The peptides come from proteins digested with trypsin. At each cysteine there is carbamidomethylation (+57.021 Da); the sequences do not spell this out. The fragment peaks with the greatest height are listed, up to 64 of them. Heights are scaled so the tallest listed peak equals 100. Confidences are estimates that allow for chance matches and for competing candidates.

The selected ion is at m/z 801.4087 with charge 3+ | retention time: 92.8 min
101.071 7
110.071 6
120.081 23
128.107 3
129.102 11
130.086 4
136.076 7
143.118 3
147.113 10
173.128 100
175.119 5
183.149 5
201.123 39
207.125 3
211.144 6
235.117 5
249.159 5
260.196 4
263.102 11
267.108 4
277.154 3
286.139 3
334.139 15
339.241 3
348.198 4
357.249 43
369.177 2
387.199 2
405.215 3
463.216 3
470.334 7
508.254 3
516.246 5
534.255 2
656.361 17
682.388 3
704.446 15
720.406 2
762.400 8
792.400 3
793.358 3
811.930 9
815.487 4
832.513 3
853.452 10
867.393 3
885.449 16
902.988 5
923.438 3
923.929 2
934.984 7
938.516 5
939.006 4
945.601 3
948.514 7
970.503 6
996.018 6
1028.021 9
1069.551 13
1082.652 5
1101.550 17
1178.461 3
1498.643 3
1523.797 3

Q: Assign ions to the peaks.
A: y1 147.113 | y2 260.196 | y3 357.249 | y4 470.334 | y6 704.446 | y7 832.513 | y9 1082.652 | y12^2+ 682.388 | y13 1523.797 | y13^2+ 762.400 | y14^2+ 811.930 | y15^2+ 885.449 | y16^2+ 934.984 | y17^2+ 970.503 | y18^2+ 1028.021 | y19^2+ 1101.550 | b2 201.123 | b4 463.216 | b5 534.255 | y1-18 129.102 | y1-17 130.086 | y3-18 339.241 | y7-17 815.487 | y15-64^2+ 853.452 | y16-64^2+ 902.988 | y18-64^2+ 996.018 | y19-64^2+ 1069.551 | b5-18 516.246 | a2 173.128 | int. LP-28 183.149 | int. PH-28 207.125 | int. LP 211.144 | int. PH 235.117 | int. FD 263.102 | int. DAV 286.139 | int. FDA 334.139 | immonium Q 101.071 | immonium H 110.071 | immonium F 120.081

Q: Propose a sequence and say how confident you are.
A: TVFDAVM[Oxidation]VCSGHHIQPHLPLK (prob. 0.99)

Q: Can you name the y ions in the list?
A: y1, y2, y3, y4, y6, y7, y9, y12, y13, y14, y15, y16, y17, y18 and y19.

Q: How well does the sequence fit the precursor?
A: The calculated m/z comes out at 801.4084, for an error of +0.3 ppm.

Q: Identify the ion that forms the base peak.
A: The peak at m/z 173.128 is assigned to a2, which represents the first 2 residues (TV), charge 1+, minus CO.